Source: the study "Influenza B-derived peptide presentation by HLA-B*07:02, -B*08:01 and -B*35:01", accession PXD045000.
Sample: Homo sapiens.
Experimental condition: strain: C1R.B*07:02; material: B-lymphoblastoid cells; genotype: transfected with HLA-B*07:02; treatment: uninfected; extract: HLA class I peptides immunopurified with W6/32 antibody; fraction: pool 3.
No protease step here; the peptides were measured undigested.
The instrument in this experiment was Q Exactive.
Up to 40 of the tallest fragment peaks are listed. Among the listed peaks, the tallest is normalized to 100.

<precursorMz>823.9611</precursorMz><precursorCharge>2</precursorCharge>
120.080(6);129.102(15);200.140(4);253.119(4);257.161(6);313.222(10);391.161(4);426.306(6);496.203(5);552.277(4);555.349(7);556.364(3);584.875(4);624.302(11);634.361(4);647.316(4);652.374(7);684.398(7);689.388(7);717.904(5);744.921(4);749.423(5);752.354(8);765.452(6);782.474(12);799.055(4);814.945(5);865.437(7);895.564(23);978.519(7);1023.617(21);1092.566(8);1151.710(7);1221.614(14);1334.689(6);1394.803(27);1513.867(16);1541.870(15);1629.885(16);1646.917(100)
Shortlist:
#1 KAIIENLIQKQDFS | firm, 99%
PTMs: none; Formula: C74H123N19O23; Calculated monoisotopic mass: 1645.9039 Da; Mass error: +2.3 ppm; Backbone bonds with an ion: 11 of 13; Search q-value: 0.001; Source protein: Carboxypeptidase D (CPD, O75976); Position in protein: 1077-1090; Organism: Homo sapiens; Measured neutral mass: 1645.908 Da; Residues whose order the peaks leave open: K1-A2, Q11-D12
Identified fragments:
immonium F 120.080
b2 200.140
y2 253.119
internal-QK 257.161
b3 313.222
internal-QDF 391.161
b4 426.306
y4 496.203
b5 555.349
y5 624.302
b6-NH3 652.374
b12-NH3^2+ 689.388
y6 752.354
b7-NH3 765.452
b7 782.474
parent-H2O^2+ 814.945
y7 865.437
b8 895.564
y8 978.519
b9 1023.617
y9 1092.566
b10 1151.710
y10 1221.614
y11 1334.689
b12 1394.803
a13 1513.867
b13 1541.870
parent 1646.917